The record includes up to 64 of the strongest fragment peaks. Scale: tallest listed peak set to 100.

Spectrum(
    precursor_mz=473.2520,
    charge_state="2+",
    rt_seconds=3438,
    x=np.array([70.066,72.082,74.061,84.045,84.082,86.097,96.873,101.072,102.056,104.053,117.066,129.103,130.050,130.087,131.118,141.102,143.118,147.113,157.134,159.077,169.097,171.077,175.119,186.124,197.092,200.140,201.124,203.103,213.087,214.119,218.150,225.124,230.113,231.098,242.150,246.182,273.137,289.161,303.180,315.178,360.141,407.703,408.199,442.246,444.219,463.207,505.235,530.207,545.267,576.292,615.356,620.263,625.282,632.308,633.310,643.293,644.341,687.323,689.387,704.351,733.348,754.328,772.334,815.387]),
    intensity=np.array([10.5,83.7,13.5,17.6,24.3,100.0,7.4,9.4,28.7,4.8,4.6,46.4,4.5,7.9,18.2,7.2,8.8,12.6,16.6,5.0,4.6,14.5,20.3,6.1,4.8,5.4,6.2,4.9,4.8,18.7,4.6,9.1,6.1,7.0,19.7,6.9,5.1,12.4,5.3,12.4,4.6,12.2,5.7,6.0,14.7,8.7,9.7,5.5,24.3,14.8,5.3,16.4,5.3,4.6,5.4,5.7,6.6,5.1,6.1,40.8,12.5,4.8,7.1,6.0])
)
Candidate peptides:
1. LQQLC(cam)QR (confidence 98%)
Mods: carbamidomethylation on C5
Monoisotopic mass: 944.4862 Da
Backbone bonds with an ion: 5 of 6
Observed mass: 944.489 Da
Order not shown by the fragments: L1-Q2
Peak labels: 84.045 is immonium Q-NH3, 86.097 is immonium L/I, 101.072 is immonium Q, 175.119 is y(1), 225.124 is b(2)-NH3, 242.150 is b(2), 303.180 is y(2), 408.199 is y(6)-NH3 2+, 463.207 is y(3), 576.292 is y(4), 687.323 is y(5)-NH3, 704.351 is y(5), 815.387 is y(6)-NH3

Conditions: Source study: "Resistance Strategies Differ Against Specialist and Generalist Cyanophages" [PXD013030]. The sample: organism: Synechococcus; treatment: cyanophage infection. Enzyme: trypsin. Spectra were acquired by HCD fragmentation; the instrument was Q Exactive.